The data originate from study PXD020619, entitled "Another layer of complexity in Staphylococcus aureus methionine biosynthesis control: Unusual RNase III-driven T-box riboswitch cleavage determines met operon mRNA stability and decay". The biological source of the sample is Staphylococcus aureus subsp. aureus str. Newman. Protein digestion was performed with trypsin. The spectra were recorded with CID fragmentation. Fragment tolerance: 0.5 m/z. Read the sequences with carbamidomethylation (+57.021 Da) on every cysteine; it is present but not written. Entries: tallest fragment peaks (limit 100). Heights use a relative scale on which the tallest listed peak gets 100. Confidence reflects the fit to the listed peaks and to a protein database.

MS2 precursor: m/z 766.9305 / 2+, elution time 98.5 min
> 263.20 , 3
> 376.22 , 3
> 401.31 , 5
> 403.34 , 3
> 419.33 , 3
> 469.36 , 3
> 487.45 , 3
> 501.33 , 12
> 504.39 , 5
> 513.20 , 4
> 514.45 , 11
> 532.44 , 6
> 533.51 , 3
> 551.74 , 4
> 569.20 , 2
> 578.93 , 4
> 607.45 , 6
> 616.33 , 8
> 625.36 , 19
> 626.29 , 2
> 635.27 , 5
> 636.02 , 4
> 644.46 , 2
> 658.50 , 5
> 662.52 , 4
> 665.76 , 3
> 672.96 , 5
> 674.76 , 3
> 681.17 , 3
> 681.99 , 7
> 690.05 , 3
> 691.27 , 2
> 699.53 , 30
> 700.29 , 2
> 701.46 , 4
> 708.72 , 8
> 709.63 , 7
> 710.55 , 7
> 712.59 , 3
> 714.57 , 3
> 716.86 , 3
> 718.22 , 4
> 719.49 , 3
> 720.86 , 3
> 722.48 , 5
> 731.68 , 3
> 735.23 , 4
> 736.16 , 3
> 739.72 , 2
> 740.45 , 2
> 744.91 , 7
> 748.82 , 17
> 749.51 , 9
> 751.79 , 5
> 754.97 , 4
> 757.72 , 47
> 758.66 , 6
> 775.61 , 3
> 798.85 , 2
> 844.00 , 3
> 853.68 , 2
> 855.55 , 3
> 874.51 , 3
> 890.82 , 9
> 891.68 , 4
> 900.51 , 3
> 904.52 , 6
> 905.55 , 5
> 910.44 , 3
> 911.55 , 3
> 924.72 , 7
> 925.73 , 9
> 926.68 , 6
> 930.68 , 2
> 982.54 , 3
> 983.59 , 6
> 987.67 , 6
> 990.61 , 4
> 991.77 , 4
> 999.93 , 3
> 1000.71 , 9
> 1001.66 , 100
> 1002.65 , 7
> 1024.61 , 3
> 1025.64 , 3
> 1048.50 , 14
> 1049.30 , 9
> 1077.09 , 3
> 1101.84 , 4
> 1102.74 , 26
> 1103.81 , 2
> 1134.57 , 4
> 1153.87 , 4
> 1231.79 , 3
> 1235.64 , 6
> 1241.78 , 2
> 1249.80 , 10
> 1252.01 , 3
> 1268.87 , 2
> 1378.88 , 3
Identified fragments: 662.52: y5 | 775.61: y6 +L | 904.52: y7 +E | 1001.66: y8 +P | 501.33: y8^2 | 1102.74: y9 +T | 1249.80: y10 +F | 625.36: y10^2 | 532.44: b5 | 1000.71: b9 | 1241.78: b11 +QL | 1378.88: b12 +H | 644.46: y5-H2O | 1231.79: y10-H2O | 514.45: b5-H2O | 740.45: b7-H2O | 853.68: b8-H2O | 403.34: a4 | 504.39: a5 | 757.72: precursor-H2O^2 | 1002.65: y8 isotope | 1103.81: y9 isotope
Candidates, best first:
#1 LGIFTPELEQLHK[+8.0142]: almost certain, 99%
Elemental formula: C65[13C]6H113N15[15N]2O20
Calculated monoisotopic mass: 1531.8490 Da
Intensity explained: 43%
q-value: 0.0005
Protein: Glucokinase (glk, A0A0H3K8S3)
Location: 17-29
Measured neutral mass: 1531.846 Da
Residues whose order the peaks leave open: L1-I3, Q10-L11